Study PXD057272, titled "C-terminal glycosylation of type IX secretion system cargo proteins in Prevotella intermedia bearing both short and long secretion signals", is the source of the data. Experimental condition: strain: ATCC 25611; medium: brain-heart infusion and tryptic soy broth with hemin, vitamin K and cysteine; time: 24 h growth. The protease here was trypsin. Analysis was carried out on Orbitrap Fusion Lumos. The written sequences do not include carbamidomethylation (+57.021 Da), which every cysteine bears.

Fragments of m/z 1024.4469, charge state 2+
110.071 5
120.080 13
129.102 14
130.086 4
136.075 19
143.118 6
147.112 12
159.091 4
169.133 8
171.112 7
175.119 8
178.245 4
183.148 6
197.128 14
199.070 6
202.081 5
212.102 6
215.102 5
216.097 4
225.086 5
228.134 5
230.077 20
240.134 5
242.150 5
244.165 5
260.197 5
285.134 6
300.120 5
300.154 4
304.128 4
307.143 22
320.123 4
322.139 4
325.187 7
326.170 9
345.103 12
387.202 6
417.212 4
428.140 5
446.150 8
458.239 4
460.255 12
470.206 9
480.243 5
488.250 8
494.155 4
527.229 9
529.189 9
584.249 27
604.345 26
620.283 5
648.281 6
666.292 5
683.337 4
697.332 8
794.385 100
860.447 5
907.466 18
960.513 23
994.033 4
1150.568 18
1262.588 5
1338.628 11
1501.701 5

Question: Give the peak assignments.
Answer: 129.102 -> y1-H2O, 130.086 -> y1-NH3, 136.075 -> imm(Y), 143.118 -> int. LG-CO, 147.112 -> y1, 159.091 -> imm(W), 171.112 -> int. LG, 202.081 -> a2, 228.134 -> int. LGG, 230.077 -> b2, 304.128 -> int. TYG-H2O, 307.143 -> y2, 322.139 -> int. TYG, 325.187 -> int. PLGG, 345.103 -> b3, 428.140 -> b4-H2O, 446.150 -> b4, 470.206 -> y3, 488.250 -> int. PLGGY, 527.229 -> y4, 529.189 -> b5-H2O, 584.249 -> y5, 648.281 -> int. PLGGYC, 697.332 -> y6, 794.385 -> y7, 907.466 -> y8, 1150.568 -> y10, 1338.628 -> y12, 1501.701 -> y13

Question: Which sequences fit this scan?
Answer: NDDTTYGMGWLPLGGYCK
Confidence: 0.99

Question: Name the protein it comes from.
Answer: Zinc metalloprotease (rseP, A0A2D3LJ15), residues 62 to 79; number of other genes with the same peptide: 2.

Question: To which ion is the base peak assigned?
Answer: It is y7 at m/z 794.385: the last 7 residues (PLGGYCK), charge 1+.

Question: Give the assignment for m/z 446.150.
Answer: The peak at m/z 446.150 comes from b4, that is, the first 4 residues (NDDT), charge 1+.